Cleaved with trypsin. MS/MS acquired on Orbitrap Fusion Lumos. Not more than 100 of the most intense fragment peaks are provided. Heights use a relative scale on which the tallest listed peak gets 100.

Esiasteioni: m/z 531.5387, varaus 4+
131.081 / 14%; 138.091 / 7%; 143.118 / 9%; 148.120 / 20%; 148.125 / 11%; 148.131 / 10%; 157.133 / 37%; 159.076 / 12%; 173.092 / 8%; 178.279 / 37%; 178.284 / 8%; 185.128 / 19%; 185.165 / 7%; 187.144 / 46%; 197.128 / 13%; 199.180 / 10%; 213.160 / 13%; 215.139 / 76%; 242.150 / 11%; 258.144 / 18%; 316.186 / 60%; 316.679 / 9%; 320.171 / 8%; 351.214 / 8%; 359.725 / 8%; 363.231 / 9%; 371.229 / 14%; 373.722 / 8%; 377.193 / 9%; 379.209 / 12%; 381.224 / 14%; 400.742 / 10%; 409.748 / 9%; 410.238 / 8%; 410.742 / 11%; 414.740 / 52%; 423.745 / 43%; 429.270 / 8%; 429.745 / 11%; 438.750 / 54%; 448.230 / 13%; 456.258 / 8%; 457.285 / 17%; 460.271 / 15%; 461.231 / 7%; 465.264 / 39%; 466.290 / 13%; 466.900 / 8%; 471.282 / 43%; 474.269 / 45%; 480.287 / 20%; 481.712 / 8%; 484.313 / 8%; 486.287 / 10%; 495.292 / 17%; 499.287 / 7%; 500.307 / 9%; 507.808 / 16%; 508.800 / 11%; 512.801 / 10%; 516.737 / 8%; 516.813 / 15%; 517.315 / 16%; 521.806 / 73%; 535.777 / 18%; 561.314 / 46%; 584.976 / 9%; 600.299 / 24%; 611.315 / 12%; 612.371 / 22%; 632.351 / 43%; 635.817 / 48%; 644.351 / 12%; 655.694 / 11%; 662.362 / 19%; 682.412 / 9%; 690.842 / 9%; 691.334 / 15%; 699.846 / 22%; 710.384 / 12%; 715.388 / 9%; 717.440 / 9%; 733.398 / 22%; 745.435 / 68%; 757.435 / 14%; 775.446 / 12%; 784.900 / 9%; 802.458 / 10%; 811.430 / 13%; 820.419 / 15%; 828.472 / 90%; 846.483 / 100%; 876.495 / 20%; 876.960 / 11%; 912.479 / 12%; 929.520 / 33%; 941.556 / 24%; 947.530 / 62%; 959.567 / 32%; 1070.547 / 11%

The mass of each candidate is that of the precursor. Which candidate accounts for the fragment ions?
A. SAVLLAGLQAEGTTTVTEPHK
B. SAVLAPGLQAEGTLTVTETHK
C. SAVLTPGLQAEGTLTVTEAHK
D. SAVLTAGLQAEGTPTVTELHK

SAVLLAGLQAEGTTTVTEPHK, listed as A. Compare the matched b and y ions: 21 for A, 6 for B, 6 for C and 6 for D.

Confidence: 99%
Matched peaks:
y12^2+: 635.817
y11^2+: 600.299
y13^2+: 699.846
b7: 612.371
b3: 258.144
y10^2+: 535.777
y13-NH3^2+: 691.334
y16^2+: 820.419
a2: 131.081
y3: 381.224
b4: 371.229
y7: 811.430
y8-NH3^2+: 448.230
y5: 611.315
y8: 912.479
y6: 710.384
b2: 159.076
y10: 1070.547
y17^2+: 876.960
y19^3+: 655.694
y17^3+: 584.976
y13-H2O^2+: 690.842
y15^2+: 784.900
y13^3+: 466.900
b5: 484.313